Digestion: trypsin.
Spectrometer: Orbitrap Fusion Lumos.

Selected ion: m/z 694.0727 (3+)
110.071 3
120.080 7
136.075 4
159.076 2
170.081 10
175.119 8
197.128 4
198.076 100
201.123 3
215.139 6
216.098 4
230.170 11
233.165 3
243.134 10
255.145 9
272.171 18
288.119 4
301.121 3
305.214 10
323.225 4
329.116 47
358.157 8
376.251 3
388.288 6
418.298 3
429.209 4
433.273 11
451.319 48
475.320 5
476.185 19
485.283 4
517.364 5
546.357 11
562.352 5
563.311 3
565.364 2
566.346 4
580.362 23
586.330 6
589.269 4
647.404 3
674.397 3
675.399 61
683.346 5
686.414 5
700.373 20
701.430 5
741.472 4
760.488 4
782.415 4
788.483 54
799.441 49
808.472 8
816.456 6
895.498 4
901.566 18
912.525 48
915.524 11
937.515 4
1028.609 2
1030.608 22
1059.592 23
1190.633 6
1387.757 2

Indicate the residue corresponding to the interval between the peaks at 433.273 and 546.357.
The peaks are 113.084 apart, matching leucine or isoleucine (L/I) with residue mass 113.084.

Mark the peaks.
305.214 is intact tag, 433.273 is b(1), 451.319 is y(1), 546.357 is b(2), 562.352 is y(2)-H2O, 580.362 is y(2), 647.404 is a(3), 675.399 is b(3), 760.488 is a(4), 788.483 is b(4), 808.472 is y(4), 901.566 is b(5), 937.515 is y(5), 1030.608 is b(6), 1387.757 is b(9)

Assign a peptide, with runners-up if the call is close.
(tmtpro)-QIEILELEDLEK(tmtpro) (confident, 99%)

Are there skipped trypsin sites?
There are none.

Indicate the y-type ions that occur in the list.
y1, y2, y4 and y5.

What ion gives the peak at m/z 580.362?
Peak at m/z 580.362, assigned y(2): the last 2 residues (EK), charge 1+.

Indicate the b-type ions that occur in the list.
b1, b2, b3, b4, b5, b6 and b9.